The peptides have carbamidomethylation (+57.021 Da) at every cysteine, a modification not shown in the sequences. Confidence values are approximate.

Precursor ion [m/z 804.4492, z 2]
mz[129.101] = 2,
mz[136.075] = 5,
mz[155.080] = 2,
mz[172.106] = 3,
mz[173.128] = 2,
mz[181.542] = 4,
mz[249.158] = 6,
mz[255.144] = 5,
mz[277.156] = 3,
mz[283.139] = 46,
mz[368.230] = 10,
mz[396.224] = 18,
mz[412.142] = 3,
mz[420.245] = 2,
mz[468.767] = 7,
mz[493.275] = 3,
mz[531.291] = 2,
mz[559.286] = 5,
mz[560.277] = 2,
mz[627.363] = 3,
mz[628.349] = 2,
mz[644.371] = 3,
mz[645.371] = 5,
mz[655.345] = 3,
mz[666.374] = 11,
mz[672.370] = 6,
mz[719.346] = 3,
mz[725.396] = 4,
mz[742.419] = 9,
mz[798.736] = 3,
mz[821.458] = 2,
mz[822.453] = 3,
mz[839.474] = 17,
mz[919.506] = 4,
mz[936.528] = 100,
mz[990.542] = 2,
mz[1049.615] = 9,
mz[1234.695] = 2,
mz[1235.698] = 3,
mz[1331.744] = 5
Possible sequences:
1. YLPGQLPPPPLYRP (almost certain)
Mods: none; Calculated mass: 1606.8871 Da; Bonds covered: 7 of 13; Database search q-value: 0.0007; Protein match: Opiorphin prepropeptide (OPRPN, Q99935); Taxon: Homo sapiens; Measured neutral mass: 1606.884 Da; Stretches of unproven order: Y1-L2, G4-Q5, P10-P14
Annotation: 936.528 is y8, 283.139 is internal PGQ, 396.224 is internal LPGQ, 839.474 is y7, 666.374 is y12^2+, 1049.615 is y9, 742.419 is y6, 468.767 is y8^2+, 672.370 is b6, 249.158 is a2, 1331.744 is y12, 136.075 is imm. Y, 645.371 is y5, 559.286 is b5, 255.144 is y2-NH3, 725.396 is y6-NH3, 919.506 is y8-NH3, 822.453 is y7-NH3, 1235.698 is y11 isotope, 627.363 is internal PPLYR, 493.275 is internal PGQLP, 655.345 is b6-NH3, 644.371 is a6, 277.156 is b2, 420.245 is y7^2+, 1234.695 is y11, 155.080 is internal PG, 531.291 is y4-NH3, 628.349 is y5-NH3

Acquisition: Organism(s): Homo sapiens. Sample details: material: tear fluid; extract: endogenous peptides (10 kDa filtrate). Data were acquired on peptides that had not been treated with a protease. Acquired on Orbitrap Eclipse with HCD.